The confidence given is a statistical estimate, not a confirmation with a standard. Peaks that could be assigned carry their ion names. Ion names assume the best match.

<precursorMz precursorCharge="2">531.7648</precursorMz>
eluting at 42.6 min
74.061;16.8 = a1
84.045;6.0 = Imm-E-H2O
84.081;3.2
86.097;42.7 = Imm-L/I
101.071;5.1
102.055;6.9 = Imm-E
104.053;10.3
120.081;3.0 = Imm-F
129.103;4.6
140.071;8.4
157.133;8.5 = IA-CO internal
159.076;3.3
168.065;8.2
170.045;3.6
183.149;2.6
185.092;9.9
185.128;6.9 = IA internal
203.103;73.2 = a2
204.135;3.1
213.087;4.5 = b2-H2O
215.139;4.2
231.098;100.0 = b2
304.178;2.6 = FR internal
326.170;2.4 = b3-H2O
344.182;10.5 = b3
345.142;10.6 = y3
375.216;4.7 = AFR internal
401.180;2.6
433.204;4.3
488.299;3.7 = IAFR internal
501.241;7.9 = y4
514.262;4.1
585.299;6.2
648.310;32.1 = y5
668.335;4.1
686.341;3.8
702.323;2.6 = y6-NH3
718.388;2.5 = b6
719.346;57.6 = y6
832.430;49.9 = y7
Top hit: TEIAFRPND
Posterior probability: 99%
Other possibilities: none close
Calculated mass: 1061.5142 Da | Error: +0.8 ppm | Explained intensity: 83% | Cleavages seen: 5 of 8 | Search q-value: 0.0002 | Protein match: Sodium/potassium-transporting ATPase subunit beta (ATP1B1, G3MWR4) | Species: Bos taurus | Residues whose order the peaks leave open: T1-E2, P7-D9

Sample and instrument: The sample was sourced from Bos taurus. The study asks why Holstein dairy cows with high milk urea concentrations have lower renal clearance of urea, uric acid and creatinine. It compares renal clearance and the kidney cortex and medulla proteome of 9 high-milk-urea cows with 9 low-milk-urea cows kept on the same diet. Sample conditions: strain: German Holstein; material: kidney cortex and medulla; medium: total mixed ration, 15% crude protein. Proteolytic enzyme: trypsin. Instrument used: Q Exactive HF.